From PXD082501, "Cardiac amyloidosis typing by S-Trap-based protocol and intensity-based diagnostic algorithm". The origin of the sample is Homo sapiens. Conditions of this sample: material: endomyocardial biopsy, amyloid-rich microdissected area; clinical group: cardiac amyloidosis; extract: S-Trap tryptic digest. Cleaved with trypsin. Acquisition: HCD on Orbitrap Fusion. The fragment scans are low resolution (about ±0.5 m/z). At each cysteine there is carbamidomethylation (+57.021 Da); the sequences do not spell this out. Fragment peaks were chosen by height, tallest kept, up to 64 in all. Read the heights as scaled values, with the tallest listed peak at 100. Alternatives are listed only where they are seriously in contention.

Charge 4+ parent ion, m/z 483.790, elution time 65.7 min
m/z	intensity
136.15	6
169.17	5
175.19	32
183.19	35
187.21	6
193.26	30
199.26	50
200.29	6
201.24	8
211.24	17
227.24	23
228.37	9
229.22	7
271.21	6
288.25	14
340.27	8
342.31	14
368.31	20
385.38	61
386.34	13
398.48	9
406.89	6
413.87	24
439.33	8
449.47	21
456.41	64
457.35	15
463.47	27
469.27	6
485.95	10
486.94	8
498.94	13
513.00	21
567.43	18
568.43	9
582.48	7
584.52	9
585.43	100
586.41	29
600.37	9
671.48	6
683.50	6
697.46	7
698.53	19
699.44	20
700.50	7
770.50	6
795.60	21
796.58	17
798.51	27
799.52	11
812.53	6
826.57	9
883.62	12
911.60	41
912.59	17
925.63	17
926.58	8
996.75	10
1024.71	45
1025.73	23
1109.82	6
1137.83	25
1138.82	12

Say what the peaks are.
{"y1": 175.19, "y3 2+": 193.26, "a2": 199.26, "b2": 227.24, "y2-NH3": 271.21, "y2": 288.25, "b3": 342.31, "y3-NH3": 368.31, "y3": 385.38, "y3 M+1": 386.34, "y7 2+": 398.48, "b7 2+": 413.87, "y4-NH3": 439.33, "y4": 456.41, "y4 M+1": 457.35, "b8 2+": 463.47, "b9 2+": 513.00, "y5-H2O": 567.43, "y5": 585.43, "y5 M+1": 586.41, "y6": 698.53, "y7": 795.60, "a7": 798.51, "b7": 826.57, "b8": 925.63, "b8 M+1": 926.58, "b9": 1024.71, "b9 M+1": 1025.73, "b10": 1137.83, "b10 M+1": 1138.82}

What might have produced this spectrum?
LLDVDNRVVLPIEAPIR
Posterior probability: 99%

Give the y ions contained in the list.
y1, y2, y3, y4, y5, y6 and y7.